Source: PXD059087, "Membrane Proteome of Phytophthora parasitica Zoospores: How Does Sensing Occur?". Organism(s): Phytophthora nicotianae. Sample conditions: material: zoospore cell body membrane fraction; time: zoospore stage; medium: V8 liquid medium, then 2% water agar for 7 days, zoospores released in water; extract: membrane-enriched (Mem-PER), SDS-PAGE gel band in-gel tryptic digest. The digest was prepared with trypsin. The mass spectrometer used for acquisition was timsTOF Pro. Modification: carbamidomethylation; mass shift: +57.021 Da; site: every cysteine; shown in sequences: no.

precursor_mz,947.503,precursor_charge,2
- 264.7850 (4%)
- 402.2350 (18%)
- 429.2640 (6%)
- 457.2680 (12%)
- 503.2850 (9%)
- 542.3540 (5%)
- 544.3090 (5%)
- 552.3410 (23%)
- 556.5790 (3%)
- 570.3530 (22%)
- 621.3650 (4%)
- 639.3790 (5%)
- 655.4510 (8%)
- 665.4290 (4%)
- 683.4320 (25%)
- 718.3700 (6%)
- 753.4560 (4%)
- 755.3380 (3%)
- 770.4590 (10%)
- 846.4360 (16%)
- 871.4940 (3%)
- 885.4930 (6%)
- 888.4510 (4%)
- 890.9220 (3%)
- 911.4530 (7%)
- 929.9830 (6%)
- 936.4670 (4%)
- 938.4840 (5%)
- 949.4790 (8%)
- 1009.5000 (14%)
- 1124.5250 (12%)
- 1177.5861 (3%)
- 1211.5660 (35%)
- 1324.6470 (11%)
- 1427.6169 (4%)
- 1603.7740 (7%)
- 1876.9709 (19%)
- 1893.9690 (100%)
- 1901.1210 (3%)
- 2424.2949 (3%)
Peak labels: y4 at 402.2350 | y5 at 503.2850 | y7 at 718.3700 | y8 at 846.4360 | y9 at 1009.5000 | y10 at 1124.5250 | y11 at 1211.5660 | y12 at 1324.6470 | b4 at 457.2680 | b5 at 570.3530 | b6 at 683.4320 | b7 at 770.4590 | b8 at 885.4930 | b5-H2O at 552.3410 | b6-H2O at 665.4290 | a5 at 542.3540 | prec-H2O++ at 938.4840
Candidate sequences:
  LLETILSDYQNTTPSAK (prob. 0.99)
PTMs: none | Formula: C83H136N20O30 | Calculated monoisotopic mass: 1892.9731 Da | Backbone bonds with an ion: 9 of 16 | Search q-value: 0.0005